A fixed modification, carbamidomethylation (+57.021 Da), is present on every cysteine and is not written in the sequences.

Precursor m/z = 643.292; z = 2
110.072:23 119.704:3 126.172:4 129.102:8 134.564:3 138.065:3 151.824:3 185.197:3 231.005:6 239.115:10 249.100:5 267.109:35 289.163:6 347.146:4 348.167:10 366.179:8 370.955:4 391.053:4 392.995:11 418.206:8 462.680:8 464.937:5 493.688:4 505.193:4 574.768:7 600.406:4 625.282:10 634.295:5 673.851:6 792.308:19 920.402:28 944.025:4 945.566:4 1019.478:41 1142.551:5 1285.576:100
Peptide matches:
1. HEVKGDSDENR: firm, 99%
Theoretical neutral mass: 1284.5695 Da
Share of listed intensity explained: 74%
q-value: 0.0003
Measured neutral mass: 1284.569 Da
Residues the ladder does not order: G5-D8, N10-R11
Fragment matches:
p 1285.576
y_9 1019.478
b_2 267.109
y_8 920.402
Imm-H 110.072
y_7 792.308
b_3-H2O 348.167
a_2 239.115
y_3 418.206
b_3 366.179
y_10++ 574.768
y_2 289.163
b_2-H2O 249.100
p-H2O++ 634.295

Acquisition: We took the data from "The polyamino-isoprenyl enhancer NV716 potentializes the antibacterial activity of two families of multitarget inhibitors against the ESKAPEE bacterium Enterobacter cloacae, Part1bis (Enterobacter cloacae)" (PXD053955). The sample is from Enterobacter cloacae. The proteins underwent trypsin digestion. Instrument of acquisition: Q Exactive Plus. Processing: isotope clusters collapsed and converted to charge 1; other peaks left as measured.